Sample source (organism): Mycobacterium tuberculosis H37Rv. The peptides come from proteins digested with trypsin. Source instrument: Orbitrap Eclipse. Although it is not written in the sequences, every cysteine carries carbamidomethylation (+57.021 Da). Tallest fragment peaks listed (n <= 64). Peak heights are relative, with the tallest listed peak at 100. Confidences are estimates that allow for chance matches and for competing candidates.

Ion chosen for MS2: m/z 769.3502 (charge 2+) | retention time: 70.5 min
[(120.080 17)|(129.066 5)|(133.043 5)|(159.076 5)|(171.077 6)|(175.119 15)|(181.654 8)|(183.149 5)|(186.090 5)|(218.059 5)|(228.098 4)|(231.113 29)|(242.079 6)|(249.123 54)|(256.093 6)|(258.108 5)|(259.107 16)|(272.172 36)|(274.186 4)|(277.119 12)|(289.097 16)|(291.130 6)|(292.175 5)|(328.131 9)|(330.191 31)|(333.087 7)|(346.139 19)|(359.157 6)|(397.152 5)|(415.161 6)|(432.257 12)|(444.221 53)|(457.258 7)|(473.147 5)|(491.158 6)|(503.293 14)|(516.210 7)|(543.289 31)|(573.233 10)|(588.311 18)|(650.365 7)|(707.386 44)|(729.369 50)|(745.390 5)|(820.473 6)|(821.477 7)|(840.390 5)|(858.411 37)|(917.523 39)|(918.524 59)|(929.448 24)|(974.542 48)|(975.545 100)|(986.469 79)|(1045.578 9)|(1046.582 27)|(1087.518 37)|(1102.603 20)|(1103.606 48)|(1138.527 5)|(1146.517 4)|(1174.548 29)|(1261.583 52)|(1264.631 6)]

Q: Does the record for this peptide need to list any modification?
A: Modifications to report: none.

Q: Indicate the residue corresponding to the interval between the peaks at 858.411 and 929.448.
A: Here the gap is 71.037, a match for alanine (A) with its residue mass of 71.037.

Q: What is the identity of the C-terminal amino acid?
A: Proline, i.e. P.

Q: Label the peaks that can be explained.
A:
272.172	y2
444.221	y4
543.289	y5
729.369	y6
858.411	y7
929.448	y8
986.469	y9
1087.518	y10
1174.548	y11
1261.583	y12
277.119	b2
259.107	b2-H2O
346.139	b3-H2O
249.123	a2
129.066	int. GA
258.108	int. GAE
359.157	int. TGAE
120.080	immonium F

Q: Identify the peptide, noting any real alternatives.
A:
1. EFSSTGAEWVGDRP	0.99
Probable second peptide in the scan: ASDCGAGPIGFAGTVR, 2+, precursor 768.37. Ions: b2 159.076, y1 175.119, y2 274.186, y4 432.257, b5 491.158, y5 503.293, y6 650.365, y7 707.386, y8 820.473, y9 917.523, y10 974.542, y11 1045.578, y12 1102.603